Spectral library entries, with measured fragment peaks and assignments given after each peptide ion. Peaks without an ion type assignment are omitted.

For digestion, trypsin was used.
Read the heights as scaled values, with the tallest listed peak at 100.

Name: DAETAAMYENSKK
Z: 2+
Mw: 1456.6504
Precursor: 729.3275
mass_to_charge: [298.1001, 316.1077, 399.1452, 417.1574, 459.2500, 470.1802, 476.2778, 488.1920, 521.2524, 538.1923, 559.2275, 605.3181, 627.2887, 627.7914, 636.2928, 662.8084, 671.8128, 672.2664, 690.2784, 768.3838, 899.4257, 970.4581, 1041.5023, 1142.5397, 1457.6481]
I: [3, 7, 9, 3, 2, 10, 7, 3, 2, 1, 12, 8, 1, 2, 8, 2, 2, 3, 2, 14, 9, 10, 4, 9, 100]
label: ["b3-18", "b3", "b4-18", "b4", "y4-17", "b5-18", "y4", "b5", "y9^2+", "int(MYEN)", "b6", "y5", "y11-18^2+", "y11-17^2+", "y11^2+", "y12-18^2+", "y12^2+", "b7-18", "b7", "y6", "y7", "y8", "y9", "y10", "precursor"]
Estimated probability: 99%

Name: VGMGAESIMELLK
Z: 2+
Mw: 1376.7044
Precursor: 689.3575
mass_to_charge: [373.2807, 388.1968, 416.1932, 484.3038, 502.3196, 527.2221, 611.3104, 631.3129, 632.2632, 633.3604, 680.3474, 746.4449, 833.4763, 962.5228, 1033.5603, 1090.5847]
I: [45, 39, 9, 10, 44, 9, 63, 9, 13, 64, 31, 58, 94, 100, 33, 97]
label: ["y3", "a5", "b5", "y4-18", "y4", "b6-18", "y11^2+", "y12-17^2+", "b7", "y5", "precursor-18^2+", "y6", "y7", "y8", "y9", "y10"]
Estimated probability: 99%